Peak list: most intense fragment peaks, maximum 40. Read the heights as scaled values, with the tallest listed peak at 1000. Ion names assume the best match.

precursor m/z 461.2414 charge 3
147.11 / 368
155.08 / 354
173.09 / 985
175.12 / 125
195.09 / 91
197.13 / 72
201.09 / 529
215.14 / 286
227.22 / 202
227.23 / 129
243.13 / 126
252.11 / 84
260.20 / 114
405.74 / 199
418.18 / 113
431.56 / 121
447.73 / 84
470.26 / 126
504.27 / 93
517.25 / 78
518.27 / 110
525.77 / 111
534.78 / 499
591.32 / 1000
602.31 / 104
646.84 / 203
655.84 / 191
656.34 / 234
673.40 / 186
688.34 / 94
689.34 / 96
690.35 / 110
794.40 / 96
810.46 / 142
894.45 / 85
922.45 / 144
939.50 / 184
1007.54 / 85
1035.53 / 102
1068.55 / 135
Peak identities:
147.11 y1
260.20 y2
673.40 y5
810.46 y6
405.74 y6++
939.50 y7
470.26 y7++
1068.55 y8
534.78 y8++
591.32 y9++
655.84 y10++
201.09 b2
525.77 y8-H2O++
646.84 y10-H2O++
173.09 a2
215.14 EL-CO internal
243.13 EL internal
656.34 y10++ isotope
Candidates, best first:
#1 AELEEHREQIK 99%
Matched intensity: 69%
Bonds covered: 8 of 10
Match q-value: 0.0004
Protein match: Eukaryotic translation initiation factor 4 gamma 1a isoform X1 (eif4g1a, A0A8M3B020)
Location: 1032-1042
Precursor neutral mass: 1380.702 Da
Specificity: one end was not made by the enzyme
Residues the ladder does not order: R7-Q9

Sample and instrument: Origin (species): Danio rerio. Digestion protease: trypsin. Spectra were acquired by HCD fragmentation.